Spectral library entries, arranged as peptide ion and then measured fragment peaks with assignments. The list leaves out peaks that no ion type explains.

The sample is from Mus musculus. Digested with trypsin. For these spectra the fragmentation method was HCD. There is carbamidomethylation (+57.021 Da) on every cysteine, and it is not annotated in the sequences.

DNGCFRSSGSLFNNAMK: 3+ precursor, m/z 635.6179
104.05 | 21 = imm M
120.08 | 100 = imm F
129.10 | 68 = y1-H2O
130.09 | 41 = y1-NH3
133.04 | 12 = imm C(cam)
145.06 | 10 = internal SG
147.11 | 61 = y1
172.07 | 11 = internal NG
186.09 | 5 = internal NA
202.08 | 13 = a2
212.07 | 19 = b2-H2O
213.05 | 23 = b2-NH3
214.08 | 5 = internal SSG-H2O
229.09 | 16 = internal NN
230.08 | 25 = b2
232.09 | 16 = internal SSG
258.15 | 6 = internal GSL
262.12 | 11 = internal FN
269.09 | 16 = b3-H2O
278.15 | 26 = y2
287.10 | 17 = b3
300.13 | 20 = internal NNA
349.19 | 16 = y3
447.20 | 12 = internal FNNA
463.23 | 13 = y4
560.25 | 15 = y5-NH3
577.28 | 30 = y5
724.34 | 39 = y6
729.86 | 9 = y13^2
837.43 | 9 = y7
838.39 | 15 = y15^2
1051.39 | 10 = b10-NH3
Probability correct: 0.99

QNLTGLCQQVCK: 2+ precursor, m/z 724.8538
101.07 | 29 = a1
129.10 | 100 = y1-H2O
130.09 | 38 = y1-NH3
133.04 | 40 = imm C(cam)
147.11 | 67 = y1
225.10 | 26 = b2-H2O
226.08 | 38 = b2-NH3
243.11 | 36 = b2
307.14 | 56 = y2
339.17 | 24 = b3-NH3
356.19 | 21 = b3
406.21 | 19 = y3
417.16 | 24 = internal CQQ
822.36 | 29 = y6
992.46 | 21 = y8
1025.48 | 21 = b9-H2O
1093.51 | 13 = y9
Probability correct: 0.99

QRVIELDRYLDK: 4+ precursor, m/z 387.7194
101.07 | 7 = a1
102.06 | 30 = imm E
112.09 | 15 = imm R-NH3
129.10 | 88 = y1-H2O
130.09 | 83 = y1-NH3
136.08 | 39 = imm Y
147.11 | 61 = y1
244.13 | 8 = y2-H2O
245.11 | 7 = y2-NH3
262.14 | 34 = y2
267.16 | 7 = b2-H2O
268.14 | 100 = b2-NH3
285.17 | 39 = b2
347.70 | 11 = y5^2
356.24 | 18 = a3
367.21 | 41 = b3-NH3
384.24 | 54 = b3
405.21 | 8 = y6^2
461.75 | 15 = y7^2
480.29 | 21 = b4-NH3
497.28 | 14 = b8-NH3^2
497.32 | 9 = b4
517.27 | 14 = y8-H2O^2
548.28 | 13 = internal LDRY
578.31 | 8 = b9-H2O^2
609.34 | 16 = b5-NH3
692.87 | 7 = b11-NH3^2
809.42 | 8 = y6
837.45 | 7 = b7-NH3
Probability correct: 0.99